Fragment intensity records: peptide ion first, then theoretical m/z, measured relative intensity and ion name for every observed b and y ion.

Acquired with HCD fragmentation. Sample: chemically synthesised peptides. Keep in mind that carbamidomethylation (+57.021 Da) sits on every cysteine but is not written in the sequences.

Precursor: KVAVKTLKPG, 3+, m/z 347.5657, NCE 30
-----
173.092;100 [y2]
228.171;14 [b2]
258.163;5 [y5++]
299.208;9 [b3]
301.187;32 [y3]
322.211;11 [y6++]
371.745;5 [y7++]
398.276;11 [b4]
407.263;14 [y8++]
414.271;14 [y4]
456.797;11 [y9++]
515.319;18 [y5]
643.414;9 [y6]
-----

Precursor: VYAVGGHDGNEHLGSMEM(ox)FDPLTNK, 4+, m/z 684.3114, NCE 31
-----
147.113;12 [y1]
261.156;15 [y2]
263.139;32 [b2]
286.674;16 [y5++]
334.176;22 [b3]
344.187;2 [y6++]
362.203;23 [y3]
433.245;2 [b4]
475.287;10 [y4]
491.239;2 [y8++]
572.340;100 [y5]
618.773;6 [b12++]
675.315;8 [b13++]
687.367;16 [y6]
703.826;2 [b14++]
747.342;14 [b15++]
748.993;1 [y20+++]
768.000;3 [y21+++]
799.373;4 [b8]
801.023;3 [y22+++]
812.862;4 [b16++]
824.702;4 [y23+++]
825.363;4 [b23+++]
834.436;14 [y7]
877.384;29 [b17++]
879.057;2 [y24+++]
950.901;17 [b18++]
981.471;2 [y8]
1024.435;2 [b19++]
1081.949;3 [b20++]
1110.514;2 [y9]
1151.497;1 [y21++]
1236.539;1 [b12]
1385.608;2 [y12]
-----

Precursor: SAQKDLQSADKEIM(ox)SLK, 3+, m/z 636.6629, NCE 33
-----
147.113;82 [y1]
159.076;86 [b2]
260.197;20 [y2]
287.135;25 [b3]
322.174;6 [b6++]
347.229;25 [y3]
386.203;16 [b7++]
415.230;6 [b4]
429.719;14 [b8++]
432.747;31 [y7++]
490.260;16 [y8++]
494.264;18 [y4]
525.779;10 [y9++]
530.257;37 [b5]
569.295;27 [y10++]
586.799;4 [b11++]
607.348;31 [y5]
633.324;16 [y11++]
643.341;37 [b6]
651.320;20 [b12++]
689.866;39 [y12++]
707.862;10 [b13++]
736.391;51 [y6]
747.379;78 [y13++]
771.400;29 [b7]
781.380;8 [b14++]
811.427;100 [y14++]
824.896;12 [b15++]
858.432;25 [b8]
864.486;20 [y7]
875.456;39 [y15++]
881.438;8 [b16++]
910.975;4 [y16++]
929.469;8 [b9]
979.513;31 [y8]
1044.496;22 [b10]
1050.550;10 [y9]
1137.582;22 [y10]
1265.641;4 [y11]
1378.725;2 [y12]
-----

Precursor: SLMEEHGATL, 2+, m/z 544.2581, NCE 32
-----
132.102;30 [y1]
201.123;64 [b2]
233.150;29 [y2]
332.164;2 [b3]
444.200;4 [y8++]
498.267;29 [y5]
627.310;12 [y6]
727.308;5 [b6]
784.329;10 [b7]
855.367;18 [b8]
887.393;100 [y8]
956.414;9 [b9]
-----

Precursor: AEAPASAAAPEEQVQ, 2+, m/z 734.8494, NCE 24
-----
147.076;16 [y1]
201.087;13 [b2]
246.145;8 [y2]
272.124;16 [b3]
369.177;2 [b4]
374.203;3 [y3]
440.214;11 [b5]
527.246;14 [b6]
598.283;24 [b7]
669.320;54 [b8]
729.341;86 [y6]
740.357;100 [b9]
800.378;28 [y7]
837.410;2 [b10]
871.416;6 [y8]
942.453;3 [y9]
966.453;5 [b11]
1029.485;2 [y10]
1095.495;8 [b12]
1197.575;5 [y12]
1223.554;27 [b13]
1322.622;14 [b14]
-----

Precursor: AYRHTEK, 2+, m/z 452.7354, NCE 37
-----
147.113;93 [y1]
235.108;7 [b2]
264.638;22 [b4++]
276.155;16 [y2]
315.161;26 [b5++]
377.203;16 [y3]
379.683;19 [b6++]
391.209;100 [b3]
514.262;6 [y4]
528.268;56 [b4]
629.315;11 [b5]
670.363;16 [y5]
758.358;31 [b6]
833.426;4 [y6]
-----

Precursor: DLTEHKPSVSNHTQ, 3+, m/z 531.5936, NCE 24
-----
147.076;23 [y1]
229.118;27 [b2]
248.124;19 [y2]
330.166;8 [b3]
435.209;19 [y8++]
499.257;12 [y9++]
504.261;4 [b9++]
567.786;27 [y10++]
586.258;12 [y5]
596.267;4 [b5]
632.307;23 [y11++]
673.328;27 [b12++]
682.831;100 [y12++]
723.852;27 [b13++]
724.362;27 [b6]
869.411;12 [y8]
-----

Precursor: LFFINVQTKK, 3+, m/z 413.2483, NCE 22
-----
147.113;2 [y1]
261.160;17 [b2]
359.216;3 [y6++]
376.255;3 [y3]
408.228;2 [b3]
415.758;11 [y7++]
489.293;100 [y8++]
504.314;4 [y4]
562.827;55 [y9++]
603.382;3 [y5]
635.355;1 [b5]
717.425;17 [y6]
830.509;5 [y7]
-----

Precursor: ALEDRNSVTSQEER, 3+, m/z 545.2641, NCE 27
-----
175.119;3 [y1]
185.128;15 [b2]
281.135;1 [y4++]
304.162;5 [y2]
324.651;4 [y5++]
375.175;8 [y6++]
393.691;10 [b7++]
433.204;9 [y3]
443.225;2 [b8++]
493.749;6 [b9++]
561.263;13 [y4]
603.297;3 [y10++]
648.295;31 [y5]
660.811;15 [y11++]
699.342;3 [b6]
725.332;100 [y12++]
749.342;79 [y6]
781.874;7 [y13++]
786.374;24 [b7]
848.411;3 [y7]
885.442;16 [b8]
986.490;3 [b9]
-----

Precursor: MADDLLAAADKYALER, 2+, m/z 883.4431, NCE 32
-----
175.119;18 [y1]
203.085;15 [b2]
304.162;5 [y2]
318.112;14 [b3]
417.246;5 [y3]
433.139;46 [b4]
483.256;3 [y8++]
488.283;11 [y4]
518.775;4 [y9++]
546.223;27 [b5]
554.293;12 [y10++]
610.835;15 [y11++]
651.346;13 [y5]
659.307;10 [b6]
667.377;12 [y12++]
724.891;10 [y13++]
730.344;7 [b7]
779.441;37 [y6]
782.404;11 [y14++]
801.381;3 [b8]
817.923;6 [y15++]
894.468;22 [y7]
965.505;43 [y8]
1036.542;69 [y9]
1107.579;100 [y10]
1220.663;47 [y11]
1278.604;1 [b12]
1333.747;7 [y12]
1448.774;3 [y13]
1563.801;4 [y14]
-----

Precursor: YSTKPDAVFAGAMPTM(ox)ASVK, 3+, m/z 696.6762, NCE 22
-----
147.113;1 [y1]
375.197;24 [y7++]
431.719;4 [b8++]
440.717;12 [y8++]
480.245;2 [b4]
504.746;3 [y10++]
505.253;10 [b9++]
540.265;4 [y11++]
540.772;13 [b10++]
551.286;3 [y5]
569.282;34 [b11++]
604.801;33 [b12++]
613.799;3 [y12++]
652.333;3 [y6]
670.321;5 [b13++]
749.386;100 [y7]
763.362;3 [b7]
862.430;19 [b8]
880.427;24 [y8]
951.464;7 [y9]
1008.485;24 [y10]
1009.499;21 [b9]
1079.522;6 [y11]
1080.536;9 [b10]
1137.557;6 [b11]
1208.595;15 [b12]
1339.635;5 [b13]
-----

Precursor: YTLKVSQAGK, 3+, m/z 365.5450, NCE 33
-----
147.113;34 [y1]
204.134;41 [y2]
265.118;7 [b2]
275.171;52 [y3]
359.216;28 [y7++]
403.230;10 [y4]
415.758;7 [y8++]
466.282;3 [y9++]
490.262;72 [y5]
589.330;100 [y6]
717.425;55 [y7]
-----

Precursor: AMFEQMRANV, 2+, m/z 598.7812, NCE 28
-----
118.086;3 [y1]
203.085;39 [b2]
232.129;5 [y2]
303.166;2 [y3]
350.153;13 [b3]
359.687;2 [y6++]
424.208;2 [y7++]
447.702;1 [b7++]
459.267;18 [y4]
479.196;5 [b4]
483.220;1 [b8++]
497.742;12 [y8++]
540.242;2 [b9++]
563.263;3 [y9++]
590.308;34 [y5]
607.254;3 [b5]
718.366;65 [y6]
738.295;1 [b6]
847.409;69 [y7]
894.396;9 [b7]
965.433;7 [b8]
994.477;100 [y8]
1079.476;5 [b9]
1125.518;2 [y9]
-----

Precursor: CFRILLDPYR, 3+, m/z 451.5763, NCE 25
-----
175.119;5 [y1]
218.121;22 [y3++]
232.607;2 [b3++]
275.635;8 [y4++]
289.149;8 [b4++]
338.182;5 [y2]
345.691;22 [b5++]
402.233;7 [b6++]
435.235;100 [y3]
459.747;21 [b7++]
464.207;8 [b3]
523.311;8 [y8++]
550.262;39 [y4]
577.292;26 [b4]
596.846;6 [y9++]
663.346;24 [y5]
690.376;41 [b5]
776.430;2 [y6]
803.460;7 [b6]
918.487;8 [b7]
-----